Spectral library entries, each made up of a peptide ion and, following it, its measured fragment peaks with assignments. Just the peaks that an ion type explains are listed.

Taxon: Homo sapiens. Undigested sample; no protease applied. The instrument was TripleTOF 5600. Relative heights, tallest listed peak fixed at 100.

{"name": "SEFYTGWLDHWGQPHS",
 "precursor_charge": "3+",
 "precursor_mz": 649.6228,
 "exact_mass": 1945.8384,
 "ions": [[110.072, 62, "imm H"], [120.081, 100, "imm F"], [136.073, 53, "imm Y"], [159.091, 13, "imm W"], [189.085, 75, "a2"], [217.085, 58, "b2"], [243.109, 21, "y2"], [283.140, 21, "internal GQP"], [322.142, 12, "internal YTG"], [340.161, 35, "y3"], [364.151, 13, "b3"], [848.364, 29, "y7"], [865.900, 11, "y14^2"], [963.408, 19, "y8"], [1076.473, 15, "y9"], [1081.477, 11, "b9-H2O"], [1244.551, 24, "y10-H2O"], [1319.575, 36, "y11"], [1420.640, 59, "y12"], [1565.661, 13, "y13-H2O"], [1583.706, 35, "y13"], [1730.780, 45, "y14"]]}
Match confidence: high

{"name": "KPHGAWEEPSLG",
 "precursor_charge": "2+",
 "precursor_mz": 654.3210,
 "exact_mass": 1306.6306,
 "ions": [[189.121, 19, "y2"], [226.155, 22, "b2"], [298.174, 14, "internal PSL"], [345.209, 15, "b3-H2O"], [373.208, 38, "y4"], [468.227, 12, "b8^2"], [491.265, 15, "b5"], [502.254, 16, "y5"], [551.256, 16, "b10-H2O^2"], [560.264, 12, "b10^2"], [607.807, 16, "b11-H2O^2"], [616.809, 16, "b11^2"], [677.351, 25, "b6"], [788.398, 20, "b7-H2O"], [806.385, 55, "b7"], [888.404, 10, "y8"], [907.444, 11, "a8"], [917.433, 21, "b8-H2O"], [935.440, 84, "b8"], [1032.500, 26, "b9"], [1082.492, 30, "y10"], [1101.511, 100, "b10-H2O"], [1119.519, 35, "b10"]]}
Match confidence: high

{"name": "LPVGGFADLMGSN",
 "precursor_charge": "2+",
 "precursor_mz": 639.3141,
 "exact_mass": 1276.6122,
 "ions": [[104.054, 26, "imm M"], [133.060, 100, "y1"], [202.079, 20, "y2-H2O"], [211.146, 6, "b2"], [220.091, 36, "y2"], [254.148, 6, "internal PVG"], [259.105, 19, "y3-H2O"], [277.114, 42, "y3"], [311.170, 15, "internal PVGG"], [391.131, 6, "y4-NH3"], [503.222, 6, "y5-H2O"], [571.332, 7, "b6"], [630.308, 18, "p-H2O^2"], [642.369, 10, "b7"], [729.397, 11, "a8"], [739.374, 19, "b8-H2O"], [757.398, 14, "b8"], [852.468, 7, "b9-H2O"], [973.514, 9, "a10"], [983.490, 7, "b10-H2O"], [1001.518, 7, "b10"], [1030.542, 7, "a11"], [1058.515, 11, "b11"], [1127.562, 15, "b12-H2O"], [1145.563, 24, "b12"]]}
Match confidence: high

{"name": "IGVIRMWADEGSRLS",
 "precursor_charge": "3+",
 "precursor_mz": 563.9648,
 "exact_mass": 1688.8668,
 "ions": [[171.111, 5, "b2"], [519.284, 21, "y5"], [567.267, 3, "y10-H2O^2"], [648.329, 17, "y6"], [763.362, 6, "y7"], [788.903, 55, "y14^2"], [834.401, 4, "y8"], [856.479, 5, "b7"], [927.525, 4, "b8"], [1020.468, 4, "y9"], [1151.521, 6, "y10"], [1307.609, 11, "y11"], [1420.694, 26, "y12"], [1519.778, 13, "y13"], [1558.792, 8, "y14-H2O"], [1576.773, 100, "y14"]]}
Match confidence: high

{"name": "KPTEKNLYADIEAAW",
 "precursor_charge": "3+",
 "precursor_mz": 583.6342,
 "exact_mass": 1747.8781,
 "ions": [[136.074, 34, "imm Y"], [205.098, 41, "y1"], [276.134, 27, "y2"], [328.148, 14, "internal PTE"], [456.240, 19, "b4"], [637.345, 9, "b11^2"], [711.854, 10, "y12^2"], [737.383, 30, "b13^2"], [772.903, 30, "b14^2"], [1017.578, 10, "a9"], [1045.581, 12, "b9"], [1142.583, 13, "b10-H2O"], [1160.589, 14, "b10"], [1245.681, 14, "a11"], [1273.667, 29, "b11"], [1384.721, 14, "b12-H2O"], [1402.701, 26, "b12"], [1455.726, 26, "b13-H2O"], [1473.768, 15, "b13"], [1544.782, 100, "b14"]]}
Match confidence: high